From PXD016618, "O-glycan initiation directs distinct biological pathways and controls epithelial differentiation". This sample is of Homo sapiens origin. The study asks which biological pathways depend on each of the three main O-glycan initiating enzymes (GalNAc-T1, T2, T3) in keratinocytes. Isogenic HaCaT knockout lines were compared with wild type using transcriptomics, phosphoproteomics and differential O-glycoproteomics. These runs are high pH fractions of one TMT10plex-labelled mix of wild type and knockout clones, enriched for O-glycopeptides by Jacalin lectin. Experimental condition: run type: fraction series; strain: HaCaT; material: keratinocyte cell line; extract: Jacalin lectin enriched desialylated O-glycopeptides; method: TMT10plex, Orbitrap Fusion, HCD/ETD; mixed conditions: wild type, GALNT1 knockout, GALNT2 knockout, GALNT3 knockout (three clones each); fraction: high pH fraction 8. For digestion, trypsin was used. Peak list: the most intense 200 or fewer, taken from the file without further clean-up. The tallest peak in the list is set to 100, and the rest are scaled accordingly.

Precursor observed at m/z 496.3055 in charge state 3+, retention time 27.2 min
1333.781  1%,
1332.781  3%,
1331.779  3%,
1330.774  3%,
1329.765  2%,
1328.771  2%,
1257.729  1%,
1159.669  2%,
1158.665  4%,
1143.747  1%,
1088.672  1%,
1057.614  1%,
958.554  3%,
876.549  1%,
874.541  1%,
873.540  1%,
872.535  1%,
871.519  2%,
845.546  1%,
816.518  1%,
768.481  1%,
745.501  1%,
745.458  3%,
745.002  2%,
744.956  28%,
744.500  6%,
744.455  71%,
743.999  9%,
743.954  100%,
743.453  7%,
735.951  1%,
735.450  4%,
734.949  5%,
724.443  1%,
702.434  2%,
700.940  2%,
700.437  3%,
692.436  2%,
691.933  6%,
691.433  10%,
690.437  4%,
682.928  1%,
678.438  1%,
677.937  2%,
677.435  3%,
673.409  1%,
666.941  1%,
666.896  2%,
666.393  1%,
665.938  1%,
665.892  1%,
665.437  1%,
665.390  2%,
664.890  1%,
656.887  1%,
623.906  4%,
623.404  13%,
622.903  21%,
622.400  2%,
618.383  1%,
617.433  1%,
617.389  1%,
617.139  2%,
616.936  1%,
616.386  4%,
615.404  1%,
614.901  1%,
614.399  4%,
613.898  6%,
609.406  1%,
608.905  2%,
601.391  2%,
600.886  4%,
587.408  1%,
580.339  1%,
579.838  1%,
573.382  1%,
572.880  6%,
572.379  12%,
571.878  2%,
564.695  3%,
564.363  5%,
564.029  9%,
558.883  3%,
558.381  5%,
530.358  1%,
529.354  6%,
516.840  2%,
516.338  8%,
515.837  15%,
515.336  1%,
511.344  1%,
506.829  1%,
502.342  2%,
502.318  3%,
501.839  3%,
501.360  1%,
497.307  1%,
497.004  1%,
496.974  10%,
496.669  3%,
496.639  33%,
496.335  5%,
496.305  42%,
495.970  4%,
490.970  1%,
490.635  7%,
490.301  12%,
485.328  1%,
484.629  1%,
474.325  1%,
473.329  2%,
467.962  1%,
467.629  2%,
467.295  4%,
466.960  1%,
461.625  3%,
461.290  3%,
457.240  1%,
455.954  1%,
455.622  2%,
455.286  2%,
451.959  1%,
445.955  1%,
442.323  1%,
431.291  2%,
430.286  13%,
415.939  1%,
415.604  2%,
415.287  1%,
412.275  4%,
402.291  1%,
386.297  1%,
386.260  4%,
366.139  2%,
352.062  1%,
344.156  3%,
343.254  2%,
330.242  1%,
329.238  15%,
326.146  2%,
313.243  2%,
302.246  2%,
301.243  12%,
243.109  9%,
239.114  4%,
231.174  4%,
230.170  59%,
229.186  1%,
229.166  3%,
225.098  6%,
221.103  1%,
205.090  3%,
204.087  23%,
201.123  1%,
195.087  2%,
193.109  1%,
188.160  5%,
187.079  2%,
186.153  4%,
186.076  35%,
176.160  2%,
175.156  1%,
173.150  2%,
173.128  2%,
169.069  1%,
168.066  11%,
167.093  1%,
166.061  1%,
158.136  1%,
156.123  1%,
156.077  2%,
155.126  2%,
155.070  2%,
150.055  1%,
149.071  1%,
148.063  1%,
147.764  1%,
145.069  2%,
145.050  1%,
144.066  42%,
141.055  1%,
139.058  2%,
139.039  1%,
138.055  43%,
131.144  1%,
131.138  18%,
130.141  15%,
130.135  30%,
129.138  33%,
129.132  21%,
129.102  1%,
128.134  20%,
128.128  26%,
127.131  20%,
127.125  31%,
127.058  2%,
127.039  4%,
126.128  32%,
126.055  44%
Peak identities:
743.95,precursor++
744.46,precursor++ M+1
230.17,whole tag
496.31,precursor+++
129.14,reporter ion
496.64,precursor+++ M+1
126.13,reporter ion
127.13,reporter ion
130.14,reporter ion
744.96,precursor++ M+2
128.13,reporter ion
129.13,reporter ion
622.90,b8++
127.13,reporter ion
128.13,reporter ion
131.14,reporter ion
515.84,b6++
130.14,reporter ion
329.24,b1+
623.40,b8++ M+1
430.29,b2+
301.24,a1+
490.30,precursor-H2O+++
572.38,b7++
691.43,b9++
496.97,precursor+++ M+2
243.11,y2+
516.34,b6++ M+1
490.64,precursor-H2O+++ M+1
572.88,b7++ M+1
529.35,b3+
225.10,y2-H2O+
691.93,b9++ M+1
613.90,b8-H2O++
1158.67,y9+
623.91,b8++ M+2
231.17,whole tag M+1
614.40,b8-H2O++ M+1
616.39,b4+
412.28,b2-H2O+
745.46,precursor++ M+3
502.32,internal SGK[TMT6plex]
958.55,y7+
344.16,y3+
326.15,y3-H2O+
302.25,a1+ M+1
431.29,b2+ M+1
692.44,b9++ M+2
601.39,internal VSGK[TMT6plex]
871.52,y6+
1159.67,y9+ M+1
516.84,b6++ M+2
330.24,b1+ M+1
501.36,a3+
490.97,precursor-H2O+++ M+2
1143.75,b7+
617.39,b4+ M+1
511.34,b3-H2O+
673.41,b5+
530.36,b3+ M+1
579.84,y9++
131.14,reporter ion
402.29,a2+
614.90,b8-H2O++ M+2
1057.61,y8+
506.83,b6-H2O++
573.38,b7++ M+2
580.34,y9++ M+1
457.24,y4+
497.31,precursor+++ M+3
615.40,internal SGK[TMT6plex]I
Possible peptides:
1. [TMT6plex]-VTVSGK[TMT6plex]ITHS (99%)
Calculated monoisotopic mass: 1485.8921 Da
Precursor mass error: +1.7 ppm
Protein: Ephrin-A1 (EFNA1, P20827)
Position in protein: 145-154
Protein's organism: Homo sapiens
Neutral mass: 1485.895 Da